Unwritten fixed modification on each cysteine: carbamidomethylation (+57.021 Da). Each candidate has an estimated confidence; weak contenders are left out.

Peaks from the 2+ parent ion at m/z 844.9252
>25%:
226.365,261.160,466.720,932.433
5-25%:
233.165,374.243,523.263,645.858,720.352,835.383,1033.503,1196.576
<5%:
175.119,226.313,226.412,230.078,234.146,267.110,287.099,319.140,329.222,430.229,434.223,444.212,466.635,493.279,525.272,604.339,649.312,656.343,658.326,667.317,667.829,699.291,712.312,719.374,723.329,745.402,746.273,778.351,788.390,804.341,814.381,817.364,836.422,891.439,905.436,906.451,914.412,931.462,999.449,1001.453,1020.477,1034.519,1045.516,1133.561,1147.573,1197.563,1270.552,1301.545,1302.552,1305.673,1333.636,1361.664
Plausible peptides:
* ILEHYQWDLSAASR: good
PTMs: none
Share of listed intensity explained: 8%
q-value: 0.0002
Neutral mass: 1687.836 Da
Peak identities: 175.119 = y1; 493.279 = b4; 604.339 = y6; 656.343 = b5; 667.317 = y11++; 719.374 = y7; 723.329 = y12-NH3++; 788.390 = y13++; 836.422 = precursor-NH3++; 905.436 = y8; 1033.503 = y9; 1196.576 = y10; 1333.636 = y11

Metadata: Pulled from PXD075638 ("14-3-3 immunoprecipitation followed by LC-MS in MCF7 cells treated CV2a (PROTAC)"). Derived from Homo sapiens. The sample: strain: MCF7; material: cells; extract: pan-14-3-3 immunoprecipitation. Proteins were subjected to digestion with trypsin. The instrument was Orbitrap Exploris 480, and the fragmentation method was HCD.